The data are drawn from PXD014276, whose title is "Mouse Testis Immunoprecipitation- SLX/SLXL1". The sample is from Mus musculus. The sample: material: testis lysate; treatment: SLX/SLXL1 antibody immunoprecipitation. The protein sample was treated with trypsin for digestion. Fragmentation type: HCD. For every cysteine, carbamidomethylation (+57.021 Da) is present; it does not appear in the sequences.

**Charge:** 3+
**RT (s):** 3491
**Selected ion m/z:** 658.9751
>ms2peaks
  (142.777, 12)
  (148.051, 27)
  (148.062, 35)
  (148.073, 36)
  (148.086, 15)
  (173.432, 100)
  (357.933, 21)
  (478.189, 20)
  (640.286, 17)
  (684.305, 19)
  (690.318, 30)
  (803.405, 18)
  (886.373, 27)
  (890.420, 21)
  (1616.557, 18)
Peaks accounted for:
mz,ion
690.32,b5
886.37,y7
890.42,b7
684.31,y5
803.41,b6
Proposed sequence: REQFELSQAAMHDQER
Est. probability: 90%
Chemical formula: C81H127N27O29S | Calculated monoisotopic mass: 1973.9014 Da | Protein match: Tubulin polyglutamylase TTLL13 (Ttll13, A4Q9F6) | Location: 452-467 | Stretches of unproven order: R1-E5, Q8-A9, A10-M11, H12-R16